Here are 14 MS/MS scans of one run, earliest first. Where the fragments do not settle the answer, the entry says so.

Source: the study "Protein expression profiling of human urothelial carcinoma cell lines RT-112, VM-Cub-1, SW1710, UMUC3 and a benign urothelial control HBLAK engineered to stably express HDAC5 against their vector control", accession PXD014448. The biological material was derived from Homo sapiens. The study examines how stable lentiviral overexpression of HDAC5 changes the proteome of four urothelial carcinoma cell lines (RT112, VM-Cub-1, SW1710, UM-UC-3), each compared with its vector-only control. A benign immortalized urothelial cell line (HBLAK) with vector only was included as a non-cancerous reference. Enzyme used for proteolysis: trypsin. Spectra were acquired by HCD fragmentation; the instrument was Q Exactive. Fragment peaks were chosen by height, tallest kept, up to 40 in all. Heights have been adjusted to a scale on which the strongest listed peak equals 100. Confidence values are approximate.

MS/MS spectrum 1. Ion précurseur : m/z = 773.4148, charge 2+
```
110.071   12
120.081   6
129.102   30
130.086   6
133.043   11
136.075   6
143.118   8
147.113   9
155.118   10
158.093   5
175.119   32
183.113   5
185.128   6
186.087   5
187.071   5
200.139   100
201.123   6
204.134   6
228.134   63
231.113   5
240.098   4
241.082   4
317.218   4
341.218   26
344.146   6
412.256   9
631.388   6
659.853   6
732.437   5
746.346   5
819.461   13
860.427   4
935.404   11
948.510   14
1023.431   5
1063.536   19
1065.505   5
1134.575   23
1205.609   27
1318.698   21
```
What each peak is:
y1+ +R 175.119
y6+ 631.388
y7+ +T 732.437
y8+ +S 819.461
y9+ +E 948.510
y10+ +D 1063.536
y11+ +A 1134.575
y12+ +A 1205.609
y13+ +L 1318.698
y13++ 659.853
b2+ +(+57.02)-GI 228.134
b3+ +L 341.218
b4+ +A 412.256
y1-NH3+ 158.093
a2+ 200.139
internal SI-H2O 183.113
internal LA 185.128
internal AD 187.071
internal SI 201.123
Peptide call: (+57.02)-GILAADESTGSIAKR [moderate]
Neutral mass: 1544.815 Da

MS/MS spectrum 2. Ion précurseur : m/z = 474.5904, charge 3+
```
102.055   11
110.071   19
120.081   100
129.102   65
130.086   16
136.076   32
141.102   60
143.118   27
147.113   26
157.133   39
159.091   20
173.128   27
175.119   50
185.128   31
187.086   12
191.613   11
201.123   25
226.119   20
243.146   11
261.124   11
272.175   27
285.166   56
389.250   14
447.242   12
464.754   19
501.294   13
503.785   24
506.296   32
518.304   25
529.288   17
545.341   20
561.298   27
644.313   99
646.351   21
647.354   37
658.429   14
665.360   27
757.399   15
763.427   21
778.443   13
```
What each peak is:
y1+ +K 147.113
y3+ +NK 389.250
y5+ +FE 665.360
y6+ +L 778.443
y7++ +D 447.242
b2+ +(+57.02)-RA 285.166
b3++ +P 191.613
b4+ +F 529.288
b5+ +D 644.313
b6+ +L 757.399
y1-H2O+ 129.102
y1-NH3+ 130.086
y5-H2O+ 647.354
a4+ 501.294
Imm-E 102.055
Imm-F 120.081
Peptide call: (+57.02)-RAPFDLFENKK [moderate]
Neutral mass: 1420.749 Da

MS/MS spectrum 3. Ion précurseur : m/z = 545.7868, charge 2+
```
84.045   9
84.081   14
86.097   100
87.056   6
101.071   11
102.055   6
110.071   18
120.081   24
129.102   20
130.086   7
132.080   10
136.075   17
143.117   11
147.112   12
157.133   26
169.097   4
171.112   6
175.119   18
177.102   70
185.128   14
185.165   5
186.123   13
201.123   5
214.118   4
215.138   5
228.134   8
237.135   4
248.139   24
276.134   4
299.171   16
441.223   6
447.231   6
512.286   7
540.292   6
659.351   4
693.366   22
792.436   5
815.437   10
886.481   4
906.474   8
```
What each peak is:
y1+ +K 147.112
y4+ +HVE 512.286
y5+ +F 659.351
y7+ +GV 815.437
y8+ +A 886.481
b2+ +(+57.02)-FA 276.134
y1-H2O+ 129.102
y1-NH3+ 130.086
a1+ 177.102
a2+ 248.139
internal AGV 228.134
internal GVFH 441.223
Imm-E-H2O 84.045
Imm-K-NH3 84.081
Imm-E 102.055
Imm-H 110.071
Imm-F 120.081
Peptide call: (+57.02)-FAGVFHVEK [moderate]
Neutral mass: 1089.559 Da

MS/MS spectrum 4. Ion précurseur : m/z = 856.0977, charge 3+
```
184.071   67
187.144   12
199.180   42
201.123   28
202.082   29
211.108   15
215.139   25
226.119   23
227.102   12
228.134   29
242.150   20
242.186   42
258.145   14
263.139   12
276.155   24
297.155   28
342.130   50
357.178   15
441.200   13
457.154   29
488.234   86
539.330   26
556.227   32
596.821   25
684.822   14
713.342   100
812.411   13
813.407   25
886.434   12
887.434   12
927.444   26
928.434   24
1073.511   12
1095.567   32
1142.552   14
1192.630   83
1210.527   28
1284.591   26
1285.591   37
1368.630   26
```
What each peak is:
y2+ +EK 276.155
b2+ +(+57.02)-VT 258.145
b10+ 1192.630
b10++ 596.821
b14++ 886.434
b3-H2O+ 297.155
Peptide call: (+57.02)-VTGSLETKYRWTEYGLTFTEK [very low]
Neutral mass: 2565.271 Da

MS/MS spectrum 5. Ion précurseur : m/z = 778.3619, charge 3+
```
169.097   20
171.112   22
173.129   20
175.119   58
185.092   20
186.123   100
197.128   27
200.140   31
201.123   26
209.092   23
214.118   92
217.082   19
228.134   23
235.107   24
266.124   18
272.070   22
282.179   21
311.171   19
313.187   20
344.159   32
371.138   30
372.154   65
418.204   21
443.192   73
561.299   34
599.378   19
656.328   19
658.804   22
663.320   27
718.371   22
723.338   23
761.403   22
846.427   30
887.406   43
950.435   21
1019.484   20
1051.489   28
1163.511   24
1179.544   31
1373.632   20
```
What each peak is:
y1+ +R 175.119
y6+ 663.320
y9+ +SAE 950.435
y10+ +T 1051.489
y11+ +Q 1179.544
y12++ +H 658.804
y13+ +G 1373.632
y17++ 887.406
b2-H2O+ 209.092
b3-H2O+ 372.154
b4-H2O+ 443.192
internal AGH 266.124
Peptide call: Q(+0.98)PYAVSELAGHQTSAESWGTGR [high]
Elemental formula: C100H149N29O36 | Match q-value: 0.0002 | Neutral mass: 2332.064 Da

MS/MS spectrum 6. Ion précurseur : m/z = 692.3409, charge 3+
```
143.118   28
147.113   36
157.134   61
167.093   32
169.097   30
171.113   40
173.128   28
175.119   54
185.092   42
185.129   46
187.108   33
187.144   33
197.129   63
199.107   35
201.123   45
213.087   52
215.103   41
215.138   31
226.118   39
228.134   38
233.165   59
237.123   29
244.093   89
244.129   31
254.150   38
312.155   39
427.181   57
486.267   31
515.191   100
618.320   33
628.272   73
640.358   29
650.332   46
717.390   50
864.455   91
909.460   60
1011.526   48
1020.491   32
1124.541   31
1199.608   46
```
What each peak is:
y1+ +K 147.113
y4+ +WH(+57.02)L 640.358
y7+ +GPD 909.460
b2+ +VD 215.103
b10-H2O+ 1020.491
a2+ 187.108
Peptide call: VDINAPDVDVQGPDWH(+57.02)LK [very low]
Neutral mass: 2074.001 Da

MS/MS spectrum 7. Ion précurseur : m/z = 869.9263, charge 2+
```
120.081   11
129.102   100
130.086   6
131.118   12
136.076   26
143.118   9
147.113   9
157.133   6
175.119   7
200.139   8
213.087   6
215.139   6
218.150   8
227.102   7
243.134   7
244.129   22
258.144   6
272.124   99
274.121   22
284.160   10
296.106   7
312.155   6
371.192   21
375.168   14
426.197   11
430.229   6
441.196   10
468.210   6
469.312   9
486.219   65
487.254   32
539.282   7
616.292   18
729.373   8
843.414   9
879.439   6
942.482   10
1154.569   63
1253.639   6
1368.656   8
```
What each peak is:
y1+ +K 147.113
y2+ +A 218.150
y4+ +PD 430.229
y5+ +G 487.254
y6+ +E 616.292
y7+ +I 729.373
y8+ +N 843.414
y9+ +V 942.482
y11+ +PD 1154.569
y12+ +V 1253.639
y13+ +D 1368.656
b2+ +(+57.02)-VD 272.124
b3+ +V 371.192
b4+ +D 486.219
y1-NH3+ 130.086
y2-H2O+ 200.139
b4-H2O+ 468.210
a1+ 129.102
a2+ 244.129
internal PD 213.087
internal IE-CO 215.139
internal IE 243.134
internal DVP 312.155
internal PDVN 426.197
internal PDVNI 539.282
Peptide call: (+57.02)-VDVDVPDVNIEGPDAK [moderate]
Neutral mass: 1737.838 Da

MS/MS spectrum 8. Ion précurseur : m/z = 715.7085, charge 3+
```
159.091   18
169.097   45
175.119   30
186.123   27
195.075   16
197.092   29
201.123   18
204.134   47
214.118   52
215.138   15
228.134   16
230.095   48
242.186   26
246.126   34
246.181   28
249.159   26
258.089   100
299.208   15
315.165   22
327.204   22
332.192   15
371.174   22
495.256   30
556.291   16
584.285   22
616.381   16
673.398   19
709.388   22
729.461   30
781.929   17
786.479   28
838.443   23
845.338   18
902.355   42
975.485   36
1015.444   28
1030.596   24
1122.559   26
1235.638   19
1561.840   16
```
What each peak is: nothing assigned
Peptide call: no peptide assigned
Neutral mass: 2144.104 Da

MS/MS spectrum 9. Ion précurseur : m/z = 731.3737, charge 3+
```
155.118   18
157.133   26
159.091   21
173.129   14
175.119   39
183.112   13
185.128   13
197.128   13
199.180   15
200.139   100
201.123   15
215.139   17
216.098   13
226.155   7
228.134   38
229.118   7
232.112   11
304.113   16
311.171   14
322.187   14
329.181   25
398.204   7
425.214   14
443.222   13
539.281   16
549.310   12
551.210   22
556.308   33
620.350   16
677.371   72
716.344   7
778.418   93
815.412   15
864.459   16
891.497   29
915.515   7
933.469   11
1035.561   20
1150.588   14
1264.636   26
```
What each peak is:
y1+ +R 175.119
y2+ +F 322.187
y4+ +NL 549.310
y5+ +A 620.350
y6+ +G 677.371
y7+ +T 778.418
y8+ +L 891.497
y10+ +GS 1035.561
y11+ +D 1150.588
y13+ +GG 1264.636
b2+ +(+57.02)-GI 228.134
b3+ +T 329.181
b4+ +N 443.222
b5+ +L 556.308
b6+ +C(+57.02) 716.344
b7+ +V 815.412
b3-H2O+ 311.171
b4-H2O+ 425.214
b5-NH3+ 539.281
a2+ 200.139
internal SL-CO 173.129
internal SL-H2O 183.112
internal IT-H2O 197.128
internal SL 201.123
internal IT 215.139
internal TN 216.098
Peptide call: (+57.02)-GITNLC(+57.02)VIGGDGSLTGANLFR [very low]; else (+57.02)-GITNLC(+57.02)VIGGDGSLTGANIFR [very low]
Neutral mass: 2191.099 Da

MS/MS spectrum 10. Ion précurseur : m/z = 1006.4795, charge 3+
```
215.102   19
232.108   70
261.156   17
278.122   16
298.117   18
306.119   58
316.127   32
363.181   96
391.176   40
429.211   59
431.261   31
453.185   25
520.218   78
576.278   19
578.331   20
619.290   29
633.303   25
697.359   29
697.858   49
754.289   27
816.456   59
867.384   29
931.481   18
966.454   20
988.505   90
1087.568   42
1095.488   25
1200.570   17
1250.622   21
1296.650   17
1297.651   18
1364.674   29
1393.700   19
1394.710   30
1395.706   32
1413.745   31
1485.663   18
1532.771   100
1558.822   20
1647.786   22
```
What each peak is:
y7+ 816.456
y8+ +D 931.481
y9+ +G 988.505
y10+ +V 1087.568
y11+ +Y 1250.622
y13+ +GG 1364.674
y15+ +PA 1532.771
y16+ +D 1647.786
b2+ +(+57.02)-FW 391.176
b3+ +E 520.218
b4+ +V 619.290
b12+ 1485.663
a2+ 363.181
internal WE-H2O 298.117
internal WE 316.127
Peptide call: (+57.02)-FWEVISDEHGIDPAGGYVGDSALQLER [low]
Neutral mass: 3016.417 Da

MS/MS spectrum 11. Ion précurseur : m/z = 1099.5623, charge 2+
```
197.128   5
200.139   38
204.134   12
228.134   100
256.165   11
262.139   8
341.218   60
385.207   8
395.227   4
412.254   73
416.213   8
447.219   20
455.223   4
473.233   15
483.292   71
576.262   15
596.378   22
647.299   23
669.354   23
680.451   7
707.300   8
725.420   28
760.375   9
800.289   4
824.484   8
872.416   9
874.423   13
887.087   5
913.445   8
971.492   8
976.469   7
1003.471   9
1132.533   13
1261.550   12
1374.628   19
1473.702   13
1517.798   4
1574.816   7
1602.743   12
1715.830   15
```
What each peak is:
y2+ +DK 262.139
y4+ +NA 447.219
y5+ +E 576.262
y6+ +A 647.299
y7+ +L 760.375
y8+ +N 874.423
y9+ +E 1003.471
y11+ +EE 1261.550
y12+ +L 1374.628
y13+ +V 1473.702
y14+ +E 1602.743
y15+ +L 1715.830
b2+ +(+57.02)-VA 228.134
b3+ +I 341.218
b4+ +A 412.254
b5+ +A 483.292
b6+ +L 596.378
b7+ +E 725.420
b8+ +V 824.484
a2+ 200.139
internal AIA 256.165
internal AALE 385.207
Peptide call: (+57.02)-VAIAALEVLEEENLAENADK [moderate]
Neutral mass: 2197.110 Da

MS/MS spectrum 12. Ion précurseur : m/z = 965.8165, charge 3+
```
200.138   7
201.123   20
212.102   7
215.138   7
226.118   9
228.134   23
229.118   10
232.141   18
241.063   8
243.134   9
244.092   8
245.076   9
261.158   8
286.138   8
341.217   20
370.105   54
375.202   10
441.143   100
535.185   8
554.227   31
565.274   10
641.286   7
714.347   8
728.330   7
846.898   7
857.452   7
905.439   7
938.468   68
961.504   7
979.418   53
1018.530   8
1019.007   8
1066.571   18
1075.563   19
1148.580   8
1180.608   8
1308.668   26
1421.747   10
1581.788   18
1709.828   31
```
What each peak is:
y4+ 565.274
y5+ +Y 728.330
y7+ +PL 938.468
y8+ +K 1066.571
y9+ +N 1180.608
y10+ +Q 1308.668
y11+ +I 1421.747
y12+ +C(+57.02) 1581.788
y13+ +Q 1709.828
y15++ +LV 961.504
y16++ +N 1018.530
y18++ +FL 1148.580
b3+ +GDL 286.138
y13-NH3++ 846.898
b18-H2O++ 1019.007
b19-H2O++ 1075.563
internal LNL 341.217
internal FLN 375.202
internal YFAD(+57.02) 554.227
Peptide call: GDLENAFLNLVQC(+57.02)IQNKPLYFAD(+57.02)R [low]
Neutral mass: 2894.428 Da

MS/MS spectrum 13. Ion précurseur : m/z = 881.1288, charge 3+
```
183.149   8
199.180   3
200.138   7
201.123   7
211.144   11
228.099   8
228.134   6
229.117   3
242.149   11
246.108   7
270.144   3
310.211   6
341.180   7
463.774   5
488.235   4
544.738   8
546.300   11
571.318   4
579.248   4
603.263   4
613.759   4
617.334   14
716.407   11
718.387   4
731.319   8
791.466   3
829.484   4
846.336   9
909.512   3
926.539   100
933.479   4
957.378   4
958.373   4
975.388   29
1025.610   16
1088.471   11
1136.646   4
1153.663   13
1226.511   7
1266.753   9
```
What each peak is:
y5+ 546.300
y6+ +A 617.334
y7+ +V 716.407
y8+ +L 829.484
y9+ +P 926.539
y9++ 463.774
y10+ +V 1025.610
y11+ +Q 1153.663
y12+ +L 1266.753
b2+ +(+57.02)-TS 246.108
b4+ +IE 488.235
b5+ +D 603.263
b6+ +Q 731.319
b7+ +D 846.336
b8+ +E 975.388
b9+ +L 1088.471
y9-NH3+ 909.512
y11-NH3+ 1136.646
b2-H2O+ 228.099
b3-H2O+ 341.180
b8-H2O+ 957.378
b8-NH3+ 958.373
internal PL-CO 183.149
internal QV-CO 200.138
internal SI 201.123
internal PL 211.144
internal QV 228.134
internal LQ 242.149
internal VPL 310.211
Peptide call: (+57.02)-TSIEDQDELSSLLQVPLVAGTVNR [moderate]
Neutral mass: 2640.365 Da

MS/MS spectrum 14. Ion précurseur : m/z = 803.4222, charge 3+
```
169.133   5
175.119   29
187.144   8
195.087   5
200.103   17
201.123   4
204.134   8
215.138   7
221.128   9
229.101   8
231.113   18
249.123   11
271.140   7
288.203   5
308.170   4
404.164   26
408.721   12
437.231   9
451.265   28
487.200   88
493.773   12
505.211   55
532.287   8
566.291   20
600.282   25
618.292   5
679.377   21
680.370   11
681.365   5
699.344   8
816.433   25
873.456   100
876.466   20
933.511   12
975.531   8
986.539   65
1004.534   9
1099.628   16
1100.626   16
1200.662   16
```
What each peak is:
y1+ +K(+57.02) 204.134
y5+ 680.370
y7+ +PV 876.466
y8+ +G 933.511
y9+ +A 1004.534
b3+ +AGA 200.103
b4+ +A 271.140
y9-H2O+ 986.539
y9-H2O++ 493.773
y10-H2O+ 1099.628
y10-H2O+ M+1 1100.626
Peptide call: AGAAPYVQAFDSLLAGPVAEYLK(+57.02) [very low]; else FTPVDESVTFIGRLC(+57.02)REILR [very low]; else AGAAPYVQAFDSLLAGPVAE(+57.02)YLK [very low]
Neutral mass: 2407.245 Da